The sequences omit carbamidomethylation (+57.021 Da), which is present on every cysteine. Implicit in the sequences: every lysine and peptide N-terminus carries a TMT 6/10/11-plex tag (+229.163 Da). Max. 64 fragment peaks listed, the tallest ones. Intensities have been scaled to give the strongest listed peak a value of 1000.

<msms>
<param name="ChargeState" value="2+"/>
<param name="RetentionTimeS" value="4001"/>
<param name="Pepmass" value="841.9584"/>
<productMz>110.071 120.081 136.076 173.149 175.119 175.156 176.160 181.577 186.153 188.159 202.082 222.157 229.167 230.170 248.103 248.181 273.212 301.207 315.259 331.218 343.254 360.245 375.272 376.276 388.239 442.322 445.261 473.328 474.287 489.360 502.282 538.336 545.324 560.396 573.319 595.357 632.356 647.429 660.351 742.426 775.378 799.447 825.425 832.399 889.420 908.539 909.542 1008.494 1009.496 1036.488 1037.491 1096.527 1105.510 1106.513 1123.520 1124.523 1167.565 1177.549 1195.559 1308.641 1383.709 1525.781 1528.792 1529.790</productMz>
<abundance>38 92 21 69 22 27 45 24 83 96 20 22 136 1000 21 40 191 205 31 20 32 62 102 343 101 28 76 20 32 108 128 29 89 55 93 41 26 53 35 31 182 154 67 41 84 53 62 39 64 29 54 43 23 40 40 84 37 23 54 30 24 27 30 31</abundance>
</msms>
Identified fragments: y1 +K 376.276, y2 +I 489.360, y3 +A 560.396, y4 +S 647.429, y7 +GGF 908.539, b1 +A 301.207, b2 +S 388.239, b3 +G 445.261, b4 +G 502.282, b5 +A 573.319, b6 +S 660.351, b7 +D 775.378, b8 +G 832.399, b9 +G 889.420, b10 +F 1036.488, b11 +S 1123.520, b11-H2O 1105.510, a1 273.212, a2 360.245, a4 474.287, a5 545.324, a6 632.356, a10 1008.494, SGG internal 202.082, imm(F) 120.081, intact tag 230.170
Proposed sequence: ASGGASDGGFSAIK
ID confidence: 99%
Formula: C67[13C]8H121N17[15N]2O24; Calculated monoisotopic mass: 1681.9041 Da; Matched intensity: 64%; Bonds covered: 13 of 13; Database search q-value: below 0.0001; Species: Mus musculus; Stretches of unproven order: none

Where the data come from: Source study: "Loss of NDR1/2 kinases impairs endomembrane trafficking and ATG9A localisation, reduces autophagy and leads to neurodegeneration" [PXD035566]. Species of origin: Mus musculus. Conditions of this sample: strain: C57BL/6J background; material: hippocampus; time: postnatal day 20; extract: total proteome (phospho-enrichment flow-through), high-pH reversed-phase fraction; tmt mix: 5 control and 5 Ndr1/2 double knockout hippocampi; fraction: high-pH fraction 4. Digestion enzyme: trypsin. Instrument: Orbitrap Eclipse; fragmentation: HCD.